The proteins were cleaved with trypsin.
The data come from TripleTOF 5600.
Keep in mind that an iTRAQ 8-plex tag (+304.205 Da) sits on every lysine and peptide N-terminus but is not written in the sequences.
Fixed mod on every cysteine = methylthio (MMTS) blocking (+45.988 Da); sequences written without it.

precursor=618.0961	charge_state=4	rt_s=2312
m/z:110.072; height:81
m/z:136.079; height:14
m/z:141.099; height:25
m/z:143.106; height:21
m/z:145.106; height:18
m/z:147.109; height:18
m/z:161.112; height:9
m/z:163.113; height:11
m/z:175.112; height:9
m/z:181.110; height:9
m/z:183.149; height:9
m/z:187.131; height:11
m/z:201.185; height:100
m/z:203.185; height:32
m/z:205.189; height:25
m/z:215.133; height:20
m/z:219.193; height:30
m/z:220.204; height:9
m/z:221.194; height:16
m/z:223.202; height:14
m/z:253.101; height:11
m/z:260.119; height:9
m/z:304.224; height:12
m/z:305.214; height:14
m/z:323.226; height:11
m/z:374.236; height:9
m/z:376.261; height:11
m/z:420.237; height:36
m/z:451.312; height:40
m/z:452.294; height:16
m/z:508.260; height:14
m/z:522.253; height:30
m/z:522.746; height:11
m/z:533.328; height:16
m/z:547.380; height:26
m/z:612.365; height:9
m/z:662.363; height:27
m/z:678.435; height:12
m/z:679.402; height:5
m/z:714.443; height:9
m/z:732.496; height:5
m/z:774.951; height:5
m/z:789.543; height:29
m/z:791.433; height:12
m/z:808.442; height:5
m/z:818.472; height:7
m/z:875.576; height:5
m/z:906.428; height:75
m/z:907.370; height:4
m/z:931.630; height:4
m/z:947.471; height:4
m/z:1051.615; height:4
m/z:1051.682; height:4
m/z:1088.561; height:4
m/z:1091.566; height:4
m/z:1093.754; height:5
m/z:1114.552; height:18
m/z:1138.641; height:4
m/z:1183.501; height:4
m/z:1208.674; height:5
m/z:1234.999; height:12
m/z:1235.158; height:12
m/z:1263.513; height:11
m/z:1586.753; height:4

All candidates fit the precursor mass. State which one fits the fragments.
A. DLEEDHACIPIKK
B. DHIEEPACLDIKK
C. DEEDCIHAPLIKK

Option A. Matched fragment ions of the b and y series: 12 for A, 3 for B and 4 for C.

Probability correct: 0.99
Peaks accounted for:
ion	m/z
y1	451.312
y4	1093.754
y4++	547.380
y6++	678.435
b1	420.237
b2	533.328
b3	662.363
b5	906.428
b6++	522.253
b7	1114.552
b8	1263.513
b11	1586.753
imm(H)	110.072
intact tag	305.214